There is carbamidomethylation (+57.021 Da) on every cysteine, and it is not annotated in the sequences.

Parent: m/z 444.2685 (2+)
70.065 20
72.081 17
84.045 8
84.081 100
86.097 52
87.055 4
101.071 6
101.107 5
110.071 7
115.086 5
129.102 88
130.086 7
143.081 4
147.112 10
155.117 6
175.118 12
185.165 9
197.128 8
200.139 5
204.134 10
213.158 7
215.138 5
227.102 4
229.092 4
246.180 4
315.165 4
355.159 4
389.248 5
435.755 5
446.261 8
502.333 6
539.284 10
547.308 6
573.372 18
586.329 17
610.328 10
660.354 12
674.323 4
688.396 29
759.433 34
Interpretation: KADALTLR [99%]
Modified residues: none | Elemental formula: C38H70N12O12 | Monoisotopic mass: 886.5236 Da | Intensity explained: 47% | Protein match: ATPeV1D (MEDL_53094, A0A8S3UEZ0) | Order not fixed by the main ion series: T6-L7
Annotation:
m/z 84.081: imm K-NH3
m/z 86.097: imm L/I
m/z 101.107: a1
m/z 175.118: y1
m/z 200.139: b2
m/z 315.165: b3
m/z 389.248: y3
m/z 435.755: p-NH3(2+)
m/z 502.333: y4
m/z 573.372: y5
m/z 688.396: y6
m/z 759.433: y7

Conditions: The sample is from Mytilus edulis. Experimental condition: material: digestive gland mitochondria; extract: phosphoprotein enrichment; treatment: hypoxia-reoxygenation (10 min anoxia, 15 min reoxygenation). Protease: trypsin. Instrument for these spectra: Q Exactive.